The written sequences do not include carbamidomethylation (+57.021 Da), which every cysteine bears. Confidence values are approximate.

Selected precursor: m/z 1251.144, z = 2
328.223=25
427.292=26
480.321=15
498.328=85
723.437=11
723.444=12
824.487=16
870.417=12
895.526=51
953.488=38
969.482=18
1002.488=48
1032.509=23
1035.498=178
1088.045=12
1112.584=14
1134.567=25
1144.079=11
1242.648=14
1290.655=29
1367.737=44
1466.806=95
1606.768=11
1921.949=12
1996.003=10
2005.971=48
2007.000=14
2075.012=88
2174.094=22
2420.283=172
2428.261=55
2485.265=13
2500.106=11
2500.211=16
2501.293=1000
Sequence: TLIVAPQTAGCVGVVPM(diox)QCLQVK - 0.85
Modified residues: dioxidation on M17; Explained intensity: 80%; Bonds covered: 11 of 22; Protein: DUF4377 domain-containing protein (D1632_09285, A0A3M7LDV6); Location: 41-63; Taxon: Chryseobacterium nematophagum; Neutral mass: 2500.273 Da; Residues the ladder does not order: T1-L2, P6-Q7, G10-C11, G13-V14, P16-K23
Peaks accounted for: b3 (328.22); b4 (427.29); b5-H2O (480.32); b5 (498.33); b7 (723.44); b8 (824.49); b9 (895.53); y18²⁺ (1002.49); y8 (1035.50); b11 (1112.58); y9 (1134.57); y21²⁺ (1144.08); precursor-NH3²⁺ (1242.65); y11 (1290.66); b14 (1367.74); b15 (1466.81); y14 (1606.77); y19 (2075.01); y20 (2174.09); precursor (2501.29)

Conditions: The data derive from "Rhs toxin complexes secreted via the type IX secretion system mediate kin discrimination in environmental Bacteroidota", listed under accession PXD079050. The material is from Chryseobacterium nematophagum. Protease for the digest: trypsin. The spectra were recorded on timsTOF HT.